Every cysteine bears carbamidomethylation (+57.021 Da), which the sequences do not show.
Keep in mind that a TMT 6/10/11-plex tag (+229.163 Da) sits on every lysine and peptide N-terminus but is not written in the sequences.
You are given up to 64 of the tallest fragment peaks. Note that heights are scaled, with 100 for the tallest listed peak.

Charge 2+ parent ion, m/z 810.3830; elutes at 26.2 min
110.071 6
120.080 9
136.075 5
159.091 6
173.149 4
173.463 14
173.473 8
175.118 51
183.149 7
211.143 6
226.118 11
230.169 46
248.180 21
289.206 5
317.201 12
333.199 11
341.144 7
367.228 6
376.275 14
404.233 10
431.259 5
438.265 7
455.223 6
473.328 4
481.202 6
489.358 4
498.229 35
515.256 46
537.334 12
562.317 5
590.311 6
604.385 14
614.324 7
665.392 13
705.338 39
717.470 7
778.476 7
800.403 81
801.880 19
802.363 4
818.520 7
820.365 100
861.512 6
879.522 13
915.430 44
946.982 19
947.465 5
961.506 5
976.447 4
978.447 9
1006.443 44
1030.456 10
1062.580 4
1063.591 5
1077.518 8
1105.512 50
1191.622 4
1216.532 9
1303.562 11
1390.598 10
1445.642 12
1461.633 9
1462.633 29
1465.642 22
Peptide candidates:
- SSWDDWVPQDR: 0.99
Chemical formula: C69[13C]4H103N18[15N]O23; Calculated mass: 1618.7579 Da; Share of listed intensity explained: 65%; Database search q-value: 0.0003; Protein: Chromatin modification-related protein EAF3 (CTHT_0015920, G0S243); Position in protein: 54-64; Measured neutral mass: 1618.751 Da
Interpreted peaks:
ion	m/z
y1	175.118
y4	515.256
y5	614.324
y6	800.403
y7	915.430
y8	1030.456
y9	1216.532
y10	1303.562
b1	317.201
b2	404.233
b3	590.311
b4	705.338
b5	820.365
b6	1006.443
b7	1105.512
b10	1445.642
y4-NH3	498.229
a1	289.206
a3	562.317
a6	978.447
a7	1077.518
internal PQ	226.118
internal PQD	341.144
immonium W	159.091
intact tag	230.169

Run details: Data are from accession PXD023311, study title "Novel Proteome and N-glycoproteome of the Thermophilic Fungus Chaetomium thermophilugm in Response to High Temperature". Material from Thermochaetoides thermophila was analysed. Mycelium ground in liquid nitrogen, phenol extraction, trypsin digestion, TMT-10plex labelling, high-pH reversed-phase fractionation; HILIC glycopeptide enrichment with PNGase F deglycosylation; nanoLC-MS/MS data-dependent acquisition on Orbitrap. Proteins were proteolysed with trypsin. Run on Q Exactive Plus, fragmented with HCD.